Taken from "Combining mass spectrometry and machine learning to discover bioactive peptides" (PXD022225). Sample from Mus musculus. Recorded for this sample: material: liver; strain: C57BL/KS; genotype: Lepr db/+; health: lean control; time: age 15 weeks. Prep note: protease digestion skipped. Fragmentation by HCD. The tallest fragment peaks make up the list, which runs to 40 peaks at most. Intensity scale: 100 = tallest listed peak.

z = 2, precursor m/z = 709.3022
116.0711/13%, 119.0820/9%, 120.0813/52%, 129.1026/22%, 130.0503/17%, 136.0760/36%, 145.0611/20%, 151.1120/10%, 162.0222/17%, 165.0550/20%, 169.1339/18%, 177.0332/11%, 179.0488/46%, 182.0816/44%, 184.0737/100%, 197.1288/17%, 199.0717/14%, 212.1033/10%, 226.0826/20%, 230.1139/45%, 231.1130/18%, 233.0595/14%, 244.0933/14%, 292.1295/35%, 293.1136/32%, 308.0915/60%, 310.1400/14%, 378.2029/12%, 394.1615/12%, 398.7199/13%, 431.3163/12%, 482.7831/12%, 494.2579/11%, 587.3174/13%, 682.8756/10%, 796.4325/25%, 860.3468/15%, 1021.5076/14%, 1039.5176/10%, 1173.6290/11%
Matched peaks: 182.0816 (y1 +Y), 310.1400 (y2 +Q), 860.3468 (b8), 292.1295 (y2-H2O), 293.1136 (y2-NH3), 394.1615 (y3-NH3), 145.0611 (a2), 120.0813 (imm F), 136.0760 (imm Y)
Leading candidate: DGPDM[Oxidation]QSLFTQY
Confidence in the match: fairly confident
Modified residues: oxidation on M5 | Formula: C61H88N14O23S | Monoisotopic mass: 1416.5867 Da | Intensity explained: 29% | From protein: Apolipoprotein A-II (Apoa2, P09813)